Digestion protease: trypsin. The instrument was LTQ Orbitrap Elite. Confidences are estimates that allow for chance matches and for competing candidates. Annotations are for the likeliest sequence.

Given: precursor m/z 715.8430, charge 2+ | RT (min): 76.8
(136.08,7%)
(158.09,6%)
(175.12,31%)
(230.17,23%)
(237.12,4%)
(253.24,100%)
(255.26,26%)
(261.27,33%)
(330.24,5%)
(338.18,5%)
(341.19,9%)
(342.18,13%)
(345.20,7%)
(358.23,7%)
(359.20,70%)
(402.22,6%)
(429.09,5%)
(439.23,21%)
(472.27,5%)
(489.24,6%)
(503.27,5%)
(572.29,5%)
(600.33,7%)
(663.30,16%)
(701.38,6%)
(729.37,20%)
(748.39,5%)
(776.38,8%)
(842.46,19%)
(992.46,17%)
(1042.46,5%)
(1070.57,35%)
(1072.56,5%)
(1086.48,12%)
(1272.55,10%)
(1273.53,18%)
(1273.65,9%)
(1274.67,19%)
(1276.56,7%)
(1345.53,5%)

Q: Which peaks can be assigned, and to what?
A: 136.08: Imm-Y; 158.09: y1-17; 175.12: y1; 230.17: intact tag; 338.18: y2; 345.20: b1; 402.22: b2; 439.23: y3; 503.27: b3; 663.30: b4; 748.39: a5; 776.38: b5; 992.46: b7; 1086.48: y9

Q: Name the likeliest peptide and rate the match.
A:
#1 [TMT6plex]-DGTC[Carbamidomethyl]ITDTYR (0.99)

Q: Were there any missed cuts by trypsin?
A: Missed sites: 0.

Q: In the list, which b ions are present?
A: b1, b2, b3, b4, b5 and b7.